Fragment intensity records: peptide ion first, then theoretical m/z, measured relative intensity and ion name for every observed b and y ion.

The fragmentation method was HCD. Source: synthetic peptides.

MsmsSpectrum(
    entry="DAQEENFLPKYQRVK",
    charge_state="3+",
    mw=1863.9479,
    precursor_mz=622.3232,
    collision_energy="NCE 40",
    masses=np.array([918.552,693.404,459.780,187.071,1031.636,821.499,530.341,315.130,147.113,411.253,516.322,402.282,1178.704,775.920,646.877,711.399,1292.747,246.181,444.173,347.206,589.856]),
    heights=np.array([100,29,29,24,12,11,9,6,6,5,5,5,3,3,3,2,2,2,2,1,1]),
    annotation=["y7","y5","y7^2+","b2","y8","y6","y4","b3","y1","y6^2+","y8^2+","y3","y9","y12^2+","y10^2+","y11^2+","y10","y2","b4","y5^2+","y9^2+"]
)

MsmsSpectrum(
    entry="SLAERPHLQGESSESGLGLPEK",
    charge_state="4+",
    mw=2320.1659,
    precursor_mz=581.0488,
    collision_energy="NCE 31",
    masses=np.array([373.208,543.314,653.331,761.368,833.395,147.113,201.123,713.419,609.815,696.847,800.451,516.783,918.448,552.283,645.315,557.304,904.500,656.398,486.292,328.703]),
    heights=np.array([100,98,46,45,42,41,37,31,30,25,25,21,16,15,14,14,14,13,10,9]),
    annotation=["y3","y5","b12^2+","b14^2+","b16^2+","y1","b2","y7","b11^2+","b13^2+","y8","b9^2+","b18^2+","y11^2+","y13^2+","b5","b8","y6","y4","y6^2+"]
)

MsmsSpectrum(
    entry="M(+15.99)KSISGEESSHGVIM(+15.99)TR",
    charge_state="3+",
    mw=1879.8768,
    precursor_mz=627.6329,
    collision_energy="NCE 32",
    masses=np.array([803.366,803.380,703.322,276.138,759.865,692.376,659.806,415.221,363.170,536.286,867.428,502.253,175.119,829.435,566.774,635.354,458.737,623.772,476.254,749.350,1003.499,423.202,673.306,1052.456,631.296,276.167]),
    heights=np.array([100,100,78,43,41,39,28,28,17,13,13,12,10,10,9,9,7,7,5,5,5,5,5,4,3,3]),
    annotation=["b15^2+","y15^2+","y13^2+","b2","y14^2+","y6","y12^2+","y7^2+","b3","y4","y16^2+","y9^2+","y1","y7","y10^2+","y5","y8^2+","b12^2+","b4","b7","y9","y3","b13^2+","b10","y11^2+","y2"]
)

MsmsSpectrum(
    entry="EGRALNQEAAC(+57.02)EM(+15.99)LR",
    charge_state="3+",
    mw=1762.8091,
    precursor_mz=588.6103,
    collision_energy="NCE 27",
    masses=np.array([795.349,795.356,866.386,724.312,449.723,485.241,564.281,362.659,641.337,769.395,898.438,385.201,398.178,995.428,527.294,969.475,433.697,1040.512,435.238,175.119,288.203,321.172,520.760,414.210,562.247,343.172]),
    heights=np.array([100,100,87,79,49,33,33,30,30,27,25,25,21,20,16,15,11,11,10,7,6,5,4,2,2,2]),
    annotation=["y6","b14^2+","y7","y5","b8^2+","b9^2+","y4","y5^2+","b6","b7","b8","b7^2+","y6^2+","y8","b5","b9","y7^2+","b10","y3","y1","y2","b6^2+","b10^2+","b4","y9^2+","b3"]
)

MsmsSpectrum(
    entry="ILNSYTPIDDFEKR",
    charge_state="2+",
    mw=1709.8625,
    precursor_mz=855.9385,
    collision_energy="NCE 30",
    masses=np.array([1019.516,1120.563,742.854,227.175,1283.627,1370.659,694.352,1484.702,341.218,799.396,510.261,579.325,175.119,303.214,809.379,428.250,685.833,692.361,560.785,922.463,591.314,642.317,432.257]),
    heights=np.array([100,50,17,16,15,12,12,12,10,9,9,8,7,7,7,6,5,5,4,3,2,2,2]),
    annotation=["y8","y9","y12^2+","b2","y10","y11","y5","y12","b3","y13^2+","y8^2+","y4","y1","y2","y6","b4","y11^2+","b6","y9^2+","y7","b5","y10^2+","y3"]
)

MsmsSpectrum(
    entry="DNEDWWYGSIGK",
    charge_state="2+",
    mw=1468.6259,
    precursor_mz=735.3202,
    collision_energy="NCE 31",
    masses=np.array([624.335,810.414,461.272,230.077,204.134,996.494,1111.521,474.147,317.218,359.120,404.250,1240.563,660.226,147.113,846.305,498.751,1009.369]),
    heights=np.array([100,100,77,66,56,46,42,28,22,21,18,18,16,9,5,1,1]),
    annotation=["y6","y7","y5","b2","y2","y8","y9","b4","y3","b3","y4","y10","b5","y1","b6","y8^2+","b7"]
)

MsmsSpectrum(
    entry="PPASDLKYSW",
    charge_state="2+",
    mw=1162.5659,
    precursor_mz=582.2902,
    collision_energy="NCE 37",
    masses=np.array([205.097,292.129,468.209,709.388,581.293,583.287,533.764,898.430,969.468,696.372,266.150,195.113,1066.520,353.182,485.237,455.193,872.451,480.245,811.398,959.483,436.729,355.198]),
    heights=np.array([100,67,59,49,30,20,16,13,12,11,11,11,10,7,5,5,5,5,5,4,4,2]),
    annotation=["y1","y2","b5","b7","b6","y4","y9^2+","y7","y8","y5","b3","b2","y9","b4","y8^2+","y3","b8","b9^2+","y6","b9","b8^2+","b7^2+"]
)

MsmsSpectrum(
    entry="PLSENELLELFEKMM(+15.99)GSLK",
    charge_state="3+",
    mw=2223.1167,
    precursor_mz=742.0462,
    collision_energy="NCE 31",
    masses=np.array([1007.497,211.144,1086.532,783.388,721.375,939.455,939.464,670.304,682.326,810.421,1025.515,147.113,1199.616,298.176,1064.039,600.312,404.250,1328.659,899.460,543.770,551.286,896.472,427.219,260.197,1441.743,777.917,963.981,664.833,842.438,1138.599,405.714,541.262,347.229]),
    heights=np.array([100,98,51,44,44,44,44,42,41,39,37,33,32,32,28,25,24,24,22,19,19,19,18,18,15,14,12,12,10,10,10,8,7]),
    annotation=["y17^2+","b2","y9","b7","y12^2+","b16^2+","y8","b6","y6","y7","b9","y1","y10","b3","y18^2+","y10^2+","y4","y11","y15^2+","y9^2+","y5","b8","b4","y2","y12","y13^2+","y16^2+","y11^2+","y14^2+","b10","y7^2+","b5","y3"]
)

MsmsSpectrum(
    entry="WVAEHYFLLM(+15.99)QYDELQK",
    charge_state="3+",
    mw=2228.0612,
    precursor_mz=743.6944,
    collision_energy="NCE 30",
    masses=np.array([795.388,1046.509,632.325,923.447,933.425,1070.482,517.298,1159.594,786.357,275.171,147.113,388.255,286.155,972.464,535.745,623.294,1021.998,1183.566,722.363,486.235,1306.629,872.424,1296.650,592.287,523.758,467.216,1443.719,393.682,357.192]),
    heights=np.array([100,91,78,76,67,48,44,43,42,41,36,33,31,27,20,17,16,16,15,14,8,8,7,6,6,6,6,4,4]),
    annotation=["y6","b8","y5","y7","b7","y8","y4","b9","b6","y2","y1","y3","b2","y15^2+","y8^2+","b5","y16^2+","y9","y11^2+","b4","b10","y13^2+","y10","y9^2+","b8^2+","b7^2+","y11","b6^2+","b3"]
)

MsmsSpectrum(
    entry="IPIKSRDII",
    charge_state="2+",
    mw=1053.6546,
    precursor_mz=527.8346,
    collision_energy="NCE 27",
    masses=np.array([471.293,731.441,844.525,941.578,211.144,603.346,462.287,405.745,422.766,324.228,810.483,366.224,452.323,245.186]),
    heights=np.array([100,17,16,11,10,9,9,7,5,2,2,2,1,1]),
    annotation=["y8^2+","y6","y7","y8","b2","y5","b8^2+","b7^2+","y7^2+","b3","b7","y6^2+","b4","y2"]
)

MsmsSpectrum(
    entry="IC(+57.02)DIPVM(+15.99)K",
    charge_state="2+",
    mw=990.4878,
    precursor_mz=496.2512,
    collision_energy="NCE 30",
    masses=np.array([490.269,718.380,878.411,389.149,439.709,274.122,603.353,147.113,294.148,502.233,698.354]),
    heights=np.array([100,52,49,42,34,33,23,22,16,6,4]),
    annotation=["y4","y6","y7","b3","y7^2+","b2","y5","y1","y2","b4","b6"]
)